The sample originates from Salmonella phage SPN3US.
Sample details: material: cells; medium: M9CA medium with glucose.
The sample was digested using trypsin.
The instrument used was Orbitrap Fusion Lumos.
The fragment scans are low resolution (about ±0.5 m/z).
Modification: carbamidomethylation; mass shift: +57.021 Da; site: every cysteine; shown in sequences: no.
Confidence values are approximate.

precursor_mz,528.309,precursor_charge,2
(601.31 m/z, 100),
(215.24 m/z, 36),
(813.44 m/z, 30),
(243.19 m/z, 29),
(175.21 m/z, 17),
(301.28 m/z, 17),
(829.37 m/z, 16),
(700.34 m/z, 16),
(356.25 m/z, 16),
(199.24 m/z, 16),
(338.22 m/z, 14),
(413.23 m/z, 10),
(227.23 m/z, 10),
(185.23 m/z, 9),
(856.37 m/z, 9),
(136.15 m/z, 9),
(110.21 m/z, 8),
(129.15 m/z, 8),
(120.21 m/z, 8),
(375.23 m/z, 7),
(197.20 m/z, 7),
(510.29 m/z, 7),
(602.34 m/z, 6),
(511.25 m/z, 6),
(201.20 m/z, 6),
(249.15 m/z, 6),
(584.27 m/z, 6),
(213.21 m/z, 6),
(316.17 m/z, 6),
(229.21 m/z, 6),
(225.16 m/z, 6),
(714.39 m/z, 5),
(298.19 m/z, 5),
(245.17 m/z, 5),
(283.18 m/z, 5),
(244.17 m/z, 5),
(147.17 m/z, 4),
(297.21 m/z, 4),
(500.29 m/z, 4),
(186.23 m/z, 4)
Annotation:
y1: 175.21
a2: 215.24
b2-18: 225.16
b2: 243.19
y2-17: 245.17
y5(2+): 301.28
b3-18: 338.22
b3: 356.25
y3: 375.23
y5-17: 584.27
y5: 601.31
y5 iso1: 602.34
y6: 700.34
y7: 813.44
Call: EILVPEISR [0.99]
Modifications: none
Elemental formula: C47H82N12O15
Calculated mass: 1054.6023 Da
Share of listed intensity explained: 62%
Bond coverage: 5 of 8
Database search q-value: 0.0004